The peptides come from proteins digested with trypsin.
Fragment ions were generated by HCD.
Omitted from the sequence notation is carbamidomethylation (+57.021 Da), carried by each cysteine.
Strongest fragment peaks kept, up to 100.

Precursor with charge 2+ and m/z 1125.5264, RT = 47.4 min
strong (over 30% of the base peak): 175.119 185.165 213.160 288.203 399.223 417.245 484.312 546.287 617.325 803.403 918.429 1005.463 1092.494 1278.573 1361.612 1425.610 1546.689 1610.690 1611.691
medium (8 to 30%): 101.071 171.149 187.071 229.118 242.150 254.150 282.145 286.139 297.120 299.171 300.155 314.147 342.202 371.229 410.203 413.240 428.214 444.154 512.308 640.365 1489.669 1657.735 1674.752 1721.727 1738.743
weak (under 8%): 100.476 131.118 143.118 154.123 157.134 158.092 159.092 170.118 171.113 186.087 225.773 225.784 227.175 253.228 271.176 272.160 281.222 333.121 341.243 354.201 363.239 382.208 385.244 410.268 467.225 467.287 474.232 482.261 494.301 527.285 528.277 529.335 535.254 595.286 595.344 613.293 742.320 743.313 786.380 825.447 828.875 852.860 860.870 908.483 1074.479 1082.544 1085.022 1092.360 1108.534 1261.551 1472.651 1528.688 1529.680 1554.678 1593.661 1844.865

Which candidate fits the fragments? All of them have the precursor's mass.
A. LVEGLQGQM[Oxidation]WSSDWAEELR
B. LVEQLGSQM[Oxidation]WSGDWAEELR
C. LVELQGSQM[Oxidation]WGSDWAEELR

A
b and y ions matched in the spectrum: 19 for A, 11 for B and 12 for C.

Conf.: 99%
Fragment matches: [(175.119, "y1"), (288.203, "y2"), (417.245, "y3"), (546.287, "y4"), (617.325, "y5"), (803.403, "y6"), (918.429, "y7"), (1005.463, "y8"), (1092.494, "y9"), (1278.573, "y10"), (1425.610, "y11"), (1610.690, "y13"), (1738.743, "y14"), (213.160, "b2"), (342.202, "b3"), (399.223, "b4"), (512.308, "b5"), (640.365, "b6"), (825.447, "b8"), (158.092, "y1-NH3"), (271.176, "y2-NH3"), (528.277, "y4-H2O"), (786.380, "y6-NH3"), (1074.479, "y9-H2O"), (1261.551, "y10-NH3"), (1361.612, "y11-CH4SO"), (1489.669, "y12-CH4SO"), (1546.689, "y13-CH4SO"), (1593.661, "y13-NH3"), (1674.752, "y14-CH4SO"), (1721.727, "y14-NH3"), (860.870, "y14-H2O²⁺"), (1844.865, "y16-CH4SO"), (494.301, "b5-H2O"), (908.483, "b9-CH4SO"), (185.165, "a2"), (371.229, "a4"), (484.312, "a5"), (143.118, "internal GL-CO"), (171.113, "internal GL"), (186.087, "internal QG"), (187.071, "internal EG"), (229.118, "internal VE"), (242.150, "internal LQ"), (282.145, "internal EGL-H2O"), (286.139, "internal VEG"), (299.171, "internal GLQ"), (300.155, "internal EGL"), (314.147, "internal QGQ"), (333.121, "internal GQM[Oxidation]"), (428.214, "internal EGLQ"), (101.071, "imm Q"), (159.092, "imm W"), (1611.691, "y13+i")]